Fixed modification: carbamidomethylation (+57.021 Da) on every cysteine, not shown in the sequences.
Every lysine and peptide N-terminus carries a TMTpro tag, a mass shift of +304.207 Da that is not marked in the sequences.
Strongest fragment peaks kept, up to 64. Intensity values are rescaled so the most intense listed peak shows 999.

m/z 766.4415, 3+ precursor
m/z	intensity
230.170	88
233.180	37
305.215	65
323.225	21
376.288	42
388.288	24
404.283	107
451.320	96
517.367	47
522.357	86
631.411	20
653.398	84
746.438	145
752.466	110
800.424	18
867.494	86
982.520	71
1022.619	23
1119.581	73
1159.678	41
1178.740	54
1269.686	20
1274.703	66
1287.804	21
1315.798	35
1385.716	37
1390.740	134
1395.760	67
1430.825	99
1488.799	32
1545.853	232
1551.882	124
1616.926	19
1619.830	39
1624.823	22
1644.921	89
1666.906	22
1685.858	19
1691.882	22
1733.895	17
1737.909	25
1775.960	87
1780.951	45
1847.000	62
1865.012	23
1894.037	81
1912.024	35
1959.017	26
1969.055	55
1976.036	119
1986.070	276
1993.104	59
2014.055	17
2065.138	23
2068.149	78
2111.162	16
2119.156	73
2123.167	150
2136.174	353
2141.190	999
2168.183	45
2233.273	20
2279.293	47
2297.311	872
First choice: VINDKHDDVMAK
P(correct): 99%
Monoisotopic mass: 2296.3031 Da
Mass error: -0.2 ppm
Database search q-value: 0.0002
Protein match: 26S proteasome non-ATPase regulatory subunit 1 (Psmd1, O88761)
Position in protein: 716-727
Organism: Rattus norvegicus
Observed mass: 2296.303 Da
What each peak is: 2297.311 prec, 1545.853 b8, 746.438 b4, 1551.882 y8, 752.466 y4, 404.283 b1, 1430.825 b7, 451.320 y1, 1644.921 b9, 1775.960 b10, 867.494 y5, 522.357 y2, 653.398 y3, 1894.037 y11, 1119.581 y7, 982.520 y6, 305.215 intact tag, 1847.000 b11, 1178.740 b5, 517.367 b2, 1780.951 y10, 376.288 a1, 1315.798 b6, 1666.906 y9, 1287.804 a6, 631.411 b3, 1616.926 a9, 800.424 int DKHD

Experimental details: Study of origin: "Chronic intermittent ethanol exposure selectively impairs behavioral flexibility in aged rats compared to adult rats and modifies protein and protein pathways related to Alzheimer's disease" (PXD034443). Biological source: Rattus norvegicus. Sample details: material: hippocampus; time: young adult (8 weeks old at start); tmt mix: ethanol gavage and water gavage rats; fraction: 5. Protein cleavage by trypsin. The data come from Q Exactive HF.